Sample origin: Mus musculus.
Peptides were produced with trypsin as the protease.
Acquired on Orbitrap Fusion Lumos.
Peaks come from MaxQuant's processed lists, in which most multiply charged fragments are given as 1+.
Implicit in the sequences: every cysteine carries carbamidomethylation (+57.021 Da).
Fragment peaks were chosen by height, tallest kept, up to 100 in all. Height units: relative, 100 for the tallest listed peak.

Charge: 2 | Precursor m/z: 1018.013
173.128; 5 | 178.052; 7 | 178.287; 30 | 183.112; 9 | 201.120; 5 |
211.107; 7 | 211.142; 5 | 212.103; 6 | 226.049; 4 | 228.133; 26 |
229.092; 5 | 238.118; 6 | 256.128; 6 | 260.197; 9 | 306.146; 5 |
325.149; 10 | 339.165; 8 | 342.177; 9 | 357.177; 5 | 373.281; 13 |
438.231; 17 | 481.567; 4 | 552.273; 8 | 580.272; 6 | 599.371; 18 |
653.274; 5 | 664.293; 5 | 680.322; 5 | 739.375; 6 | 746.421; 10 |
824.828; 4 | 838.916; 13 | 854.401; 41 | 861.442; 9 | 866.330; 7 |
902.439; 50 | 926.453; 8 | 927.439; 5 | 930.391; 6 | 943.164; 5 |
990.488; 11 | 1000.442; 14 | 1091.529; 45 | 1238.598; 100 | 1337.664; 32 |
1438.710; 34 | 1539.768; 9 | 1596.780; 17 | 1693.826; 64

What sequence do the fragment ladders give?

The neutral mass of the precursor (m/z 1018.013, 2+) is 2034.011 Da.

Beginning at water plus a proton (19.018), read the y ions from the C-terminus:
y2 260.197: +241.179 = tentatively K + L/I, order unknown
y3 373.281: +113.084 = L/I
y 746.421: +373.140 = a gap that this step does not resolve
y 861.442: +115.021 = D
y 990.488: +129.046 = E
y 1091.529: +101.041 = T
y 1238.598: +147.069 = F
y 1337.664: +99.066 = V
y 1438.710: +101.046 = T
y 1539.768: +101.058 = T
y 1596.780: +57.012 = G
y 1693.826: +97.046 = P
Step from the last y ion to MH+: 341.19 = a gap that this step does not resolve

The b ladder begins at 1.007 (a proton) and is read from the N-terminus:
b2 228.133: +227.126 = tentatively A + R, or L/I + N, or Q + V, order unknown
b3 342.177: +114.044 = N

Result: {227.126}NPGTTVFTED{373.140}L{241.179}, incomplete where a mass is shown. Read L as L or I.

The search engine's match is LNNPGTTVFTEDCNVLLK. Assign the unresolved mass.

Gap 227.126 -> LN (227.127)
Gap 373.140 -> C(cam)NV (373.142)
Gap 241.179 -> LK (241.179)
Peptide mass: 2034.009 Da (calculated).

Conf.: high, 99%
Fragment assignments:
  1238.598 y10
  1693.826 y15
  1091.529 y9
  1438.710 y12
  1337.664 y11
  228.133 b2
  1596.780 y14
  838.916 y15-NH3^2+
  373.281 y3
  990.488 y8
  746.421 y6
  325.149 b3-NH3
  342.177 b3
  1539.768 y13
  183.112 int. TV-H2O
  861.442 y7
  260.197 y2
  926.453 b9-H2O
  211.107 b2-NH3
  580.272 b6-NH3
  256.128 int. PGT
  238.118 int. PGT-H2O
  212.103 int. NP
  680.322 b7-H2O
  927.439 b9-NH3
  229.092 int. NN
  173.128 int. TV-CO
  357.177 int. PGTT
  201.120 int. TV